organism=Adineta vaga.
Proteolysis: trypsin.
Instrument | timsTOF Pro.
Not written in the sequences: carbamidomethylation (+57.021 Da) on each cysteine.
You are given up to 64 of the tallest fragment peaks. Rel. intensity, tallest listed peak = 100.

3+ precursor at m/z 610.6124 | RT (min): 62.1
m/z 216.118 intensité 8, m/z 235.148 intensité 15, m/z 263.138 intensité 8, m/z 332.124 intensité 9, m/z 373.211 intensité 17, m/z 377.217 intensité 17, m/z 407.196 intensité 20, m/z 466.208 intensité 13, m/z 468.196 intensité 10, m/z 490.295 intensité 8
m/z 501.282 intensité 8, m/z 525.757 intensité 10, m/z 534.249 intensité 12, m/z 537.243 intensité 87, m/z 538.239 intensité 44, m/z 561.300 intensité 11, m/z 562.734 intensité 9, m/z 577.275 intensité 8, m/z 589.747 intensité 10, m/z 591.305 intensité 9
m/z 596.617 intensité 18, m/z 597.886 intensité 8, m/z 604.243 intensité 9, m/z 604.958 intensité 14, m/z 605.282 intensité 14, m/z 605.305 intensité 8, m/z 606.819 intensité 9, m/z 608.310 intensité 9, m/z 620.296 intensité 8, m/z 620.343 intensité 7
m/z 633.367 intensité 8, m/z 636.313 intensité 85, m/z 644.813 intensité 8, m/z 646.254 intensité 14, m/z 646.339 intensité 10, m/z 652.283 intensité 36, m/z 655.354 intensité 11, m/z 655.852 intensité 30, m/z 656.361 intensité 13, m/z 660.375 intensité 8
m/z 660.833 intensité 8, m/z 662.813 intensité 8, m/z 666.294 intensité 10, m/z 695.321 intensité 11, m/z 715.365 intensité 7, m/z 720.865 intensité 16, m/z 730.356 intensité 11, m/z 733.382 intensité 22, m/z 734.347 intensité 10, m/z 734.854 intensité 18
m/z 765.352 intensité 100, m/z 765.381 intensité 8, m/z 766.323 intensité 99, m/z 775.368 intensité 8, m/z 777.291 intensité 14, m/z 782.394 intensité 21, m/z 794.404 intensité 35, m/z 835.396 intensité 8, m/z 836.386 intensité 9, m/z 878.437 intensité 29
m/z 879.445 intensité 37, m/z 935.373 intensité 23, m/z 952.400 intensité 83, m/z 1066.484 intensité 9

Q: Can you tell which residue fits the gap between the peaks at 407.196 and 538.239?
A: The observed gap, 131.043, agrees with the residue mass of methionine (M), 131.040.

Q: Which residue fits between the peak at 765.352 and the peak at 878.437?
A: The step is 113.085; leucine or isoleucine (L/I) has residue mass 113.084 and matches it.

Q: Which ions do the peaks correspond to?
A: {"y3+": 407.20, "y4+": 538.24, "y5+": 652.28, "y6+": 766.32, "y7+": 952.40, "b5+": 466.21, "b6+": 537.24, "b7+": 636.31, "b8+": 765.35, "b9+": 878.44, "y7-NH3+": 935.37, "y7-NH3++": 468.20}

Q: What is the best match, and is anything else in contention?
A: GHEAAAVELWNNMMQ[Deamidated]K (confidence 95%)

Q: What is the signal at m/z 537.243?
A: The peak at m/z 537.243 comes from b6+, that is, the first 6 residues (GHEAAA), charge 1+.

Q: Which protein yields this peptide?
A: Phospholipase B1, membrane-associated (EDS130_LOCUS23653, A0A815Z4C9, Adineta ricciae), residues 329 to 344 (other genes whose proteins hold it: 1).

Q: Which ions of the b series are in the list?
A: b5, b6, b7, b8 and b9.

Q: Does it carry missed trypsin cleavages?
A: None.